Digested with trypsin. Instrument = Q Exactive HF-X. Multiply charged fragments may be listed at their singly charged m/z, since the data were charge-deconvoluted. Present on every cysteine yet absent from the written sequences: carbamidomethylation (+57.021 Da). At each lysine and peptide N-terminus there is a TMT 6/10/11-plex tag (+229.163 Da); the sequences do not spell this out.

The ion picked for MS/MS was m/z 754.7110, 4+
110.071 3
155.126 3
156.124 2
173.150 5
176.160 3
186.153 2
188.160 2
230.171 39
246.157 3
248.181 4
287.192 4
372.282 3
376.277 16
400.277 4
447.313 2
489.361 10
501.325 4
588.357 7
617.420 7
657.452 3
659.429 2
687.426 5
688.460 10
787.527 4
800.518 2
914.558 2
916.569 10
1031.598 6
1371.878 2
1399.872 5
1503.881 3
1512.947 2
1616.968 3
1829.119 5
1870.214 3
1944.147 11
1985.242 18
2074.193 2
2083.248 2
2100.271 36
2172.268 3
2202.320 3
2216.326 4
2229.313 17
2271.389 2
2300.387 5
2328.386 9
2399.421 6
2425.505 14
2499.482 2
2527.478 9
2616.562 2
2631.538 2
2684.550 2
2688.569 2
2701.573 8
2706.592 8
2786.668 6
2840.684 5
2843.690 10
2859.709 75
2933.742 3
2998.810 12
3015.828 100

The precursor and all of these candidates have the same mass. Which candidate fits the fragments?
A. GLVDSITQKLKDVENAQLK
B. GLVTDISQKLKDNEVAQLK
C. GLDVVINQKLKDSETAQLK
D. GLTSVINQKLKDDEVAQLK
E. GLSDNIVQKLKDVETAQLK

It's D: GLTSVINQKLKDDEVAQLK. b and y ions matched in the spectrum: 11 for A, 14 for B, 10 for C, 26 for D and 10 for E.

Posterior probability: 0.99
Peaks accounted for: y1 at 376.277 | y2 at 489.361 | y3 at 617.420 | y4 at 688.460 | y5 at 787.527 | y6 at 916.569 | y7 at 1031.598 | y9 at 1503.881 | y10 at 1616.968 | y13 at 2216.326 | y17 at 2616.562 | b1 at 287.192 | b2 at 400.277 | b3 at 501.325 | b4 at 588.357 | b5 at 687.426 | b7 at 914.558 | b9 at 1399.872 | b10 at 1512.947 | b11 at 1870.214 | b12 at 1985.242 | b13 at 2100.271 | b14 at 2229.313 | b15 at 2328.386 | b16 at 2399.421 | b17 at 2527.478 | b13-NH3 at 2083.248 | a2 at 372.282 | a5 at 659.429 | a9 at 1371.878 | a15 at 2300.387 | a17 at 2499.482 | p at 3015.828 | cleaved tag at 230.171